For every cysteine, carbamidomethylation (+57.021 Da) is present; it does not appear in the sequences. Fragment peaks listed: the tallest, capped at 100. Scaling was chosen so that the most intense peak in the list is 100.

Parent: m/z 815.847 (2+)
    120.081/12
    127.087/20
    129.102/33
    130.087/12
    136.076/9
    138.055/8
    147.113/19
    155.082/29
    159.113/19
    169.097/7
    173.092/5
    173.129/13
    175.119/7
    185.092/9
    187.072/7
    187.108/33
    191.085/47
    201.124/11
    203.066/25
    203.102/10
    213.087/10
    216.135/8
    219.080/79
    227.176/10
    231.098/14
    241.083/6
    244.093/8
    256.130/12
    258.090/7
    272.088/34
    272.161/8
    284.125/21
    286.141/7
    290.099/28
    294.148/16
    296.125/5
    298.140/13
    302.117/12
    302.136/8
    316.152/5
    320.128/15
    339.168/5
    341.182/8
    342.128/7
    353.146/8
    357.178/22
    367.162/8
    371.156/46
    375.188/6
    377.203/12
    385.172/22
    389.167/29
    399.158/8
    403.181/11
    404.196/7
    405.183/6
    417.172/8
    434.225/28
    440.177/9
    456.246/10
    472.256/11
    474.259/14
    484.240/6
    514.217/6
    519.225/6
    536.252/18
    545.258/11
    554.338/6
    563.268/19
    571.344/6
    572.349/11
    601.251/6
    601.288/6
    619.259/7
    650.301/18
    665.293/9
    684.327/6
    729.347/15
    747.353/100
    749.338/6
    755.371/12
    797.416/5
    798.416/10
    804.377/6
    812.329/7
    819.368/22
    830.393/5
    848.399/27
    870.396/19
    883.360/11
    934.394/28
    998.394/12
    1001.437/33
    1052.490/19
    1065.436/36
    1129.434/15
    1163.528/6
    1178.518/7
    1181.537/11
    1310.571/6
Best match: VSDSIMDAM(+15.99)ENQM(+15.99)K (good, 90%)
Calculated mass: 1629.6684 Da
Explained intensity: 36%
Protein: SPFH domain/Band 7 family protein (TDE_0704, Q73PU2)
Location: 170-183
Species: Treponema denticola
Precursor neutral mass: 1629.679 Da
Ion assignments:
371.156: b4-H2O
1065.436: y9-CH4SO
272.088: int(SDS-H2O)
129.102: y1-H2O
187.108: b2
389.167: b4
290.099: int(SDS)
934.394: y8-CH4SO
819.368: y7-CH4SO
284.125: b3-H2O
159.113: a2
147.113: y1
536.252: y4
294.148: y2
1129.434: y9
298.140: int(DSI-H2O)
130.087: y1-NH3
998.394: y8
472.256: y4-CH4SO
403.181: int(SDSI)
883.360: y7
665.293: y5
302.136: b3
404.196: y3-H2O
169.097: b2-H2O
1178.518: y10-CH4SO
812.329: y6
519.225: y4-NH3
405.183: y3-NH3
484.240: b5-H2O
316.152: int(DSI)

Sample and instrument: The sample originates from Treponema denticola ATCC 35405. SDS-PAGE for 6 min, in-gel trypsin digestion, Orbitrap (Q Exactive) LC-MS/MS, label-free quantification with MaxQuant. Sample conditions: strain: ATCC 35405. Protease: trypsin. The mass spectrometer used was Q Exactive, with HCD as the fragmentation method.